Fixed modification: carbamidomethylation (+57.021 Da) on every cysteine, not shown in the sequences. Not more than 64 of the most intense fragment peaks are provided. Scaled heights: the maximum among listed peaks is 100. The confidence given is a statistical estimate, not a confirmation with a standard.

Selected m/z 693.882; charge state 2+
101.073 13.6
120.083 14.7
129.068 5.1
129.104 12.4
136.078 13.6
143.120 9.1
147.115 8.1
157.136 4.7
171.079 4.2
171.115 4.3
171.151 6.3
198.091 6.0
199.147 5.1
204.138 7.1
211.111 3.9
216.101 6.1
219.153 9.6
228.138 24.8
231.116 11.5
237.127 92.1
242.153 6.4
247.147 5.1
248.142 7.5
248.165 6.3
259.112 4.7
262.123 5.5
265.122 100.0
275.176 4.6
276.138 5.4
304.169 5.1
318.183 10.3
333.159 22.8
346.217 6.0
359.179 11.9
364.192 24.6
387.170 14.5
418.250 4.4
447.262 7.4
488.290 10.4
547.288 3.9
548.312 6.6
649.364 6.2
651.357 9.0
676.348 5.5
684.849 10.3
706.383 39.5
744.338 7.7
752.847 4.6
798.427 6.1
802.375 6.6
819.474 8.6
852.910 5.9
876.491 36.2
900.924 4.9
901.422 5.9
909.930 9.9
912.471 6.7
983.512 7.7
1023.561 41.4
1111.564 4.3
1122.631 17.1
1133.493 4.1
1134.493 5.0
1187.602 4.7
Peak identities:
y1+ +K: 147.115
y2+ +Q: 275.176
y3+ +A: 346.217
y4+ +T: 447.262
y5+ +T: 548.312
y6+ +T: 649.364
y7+ +G: 706.383
y8+ +I: 819.474
y9+ +G: 876.491
y10+ +F: 1023.561
y11+ +V: 1122.631
b2+ +TY: 265.122
b3+ +V: 364.192
y1-H2O+: 129.104
a2+: 237.127
int(GI-CO): 143.120
int(GI): 171.115
int(VF-CO): 219.153
int(GIG): 228.138
int(VF): 247.147
int(VFG): 304.169
imm Q: 101.073
imm F: 120.083
imm Y: 136.078
Possible identities:
1. TYVFGIGTTTAQK	0.99
PTMs: none | Explained intensity: 64% | Protein match: Small ribosomal subunit protein uS13 (rpsM, A0A1D2JVK1) | Organism: Brochothrix thermosphacta | Neutral mass: 1385.749 Da | Peptide ends: one end was not made by the enzyme | Residues the ladder does not order: T1-Y2

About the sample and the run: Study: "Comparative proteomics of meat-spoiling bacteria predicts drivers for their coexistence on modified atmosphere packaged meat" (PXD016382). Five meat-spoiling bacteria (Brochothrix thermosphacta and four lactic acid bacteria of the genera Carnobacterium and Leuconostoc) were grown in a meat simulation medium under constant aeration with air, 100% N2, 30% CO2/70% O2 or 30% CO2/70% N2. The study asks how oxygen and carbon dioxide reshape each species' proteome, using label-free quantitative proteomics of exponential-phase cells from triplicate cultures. Sample conditions: material: bacterial cells; medium: meat simulation medium; time: exponential growth phase. The enzyme used for digestion was trypsin. The peptide ions were fragmented by HCD; the mass spectrometer was Q Exactive HF-X.